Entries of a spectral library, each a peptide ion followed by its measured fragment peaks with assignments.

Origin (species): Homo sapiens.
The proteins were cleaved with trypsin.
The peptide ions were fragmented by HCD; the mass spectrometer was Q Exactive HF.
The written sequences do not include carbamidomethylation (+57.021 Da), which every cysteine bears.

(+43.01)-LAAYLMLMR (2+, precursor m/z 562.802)
120.073	51	?
120.081	537	?
129.103	728	a_1
133.086	82	?
136.076	459	immonium Y
141.077	53	?
147.114	63	?
157.097	857	b_1
157.242	49	?
158.092	79	y_1-NH3
175.119	630	y_1
185.129	180	?
187.108	721	?
195.113	72	?
207.112	95	int. AY-CO
228.135	999	b_2
233.470	50	?
235.108	80	int. AY
245.131	65	int. LM
265.120	56	?
271.176	62	a_3
277.156	54	int. YL
289.131	71	y_2-NH3
299.171	376	b_3
302.718	63	?
306.157	96	y_2
366.228	60	?
370.372	49	?
392.190	54	?
409.214	96	?
419.242	207	y_3
431.143	68	?
453.163	56	?
462.233	91	b_4
520.253	80	?
538.261	69	?
550.281	426	y_4
663.366	540	y_5
702.330	55	?
826.429	707	y_6
852.767	53	?
897.471	535	y_7
898.453	180	?
961.482	92	?
968.505	405	y_8
969.494	99	?
Confidence: 0.90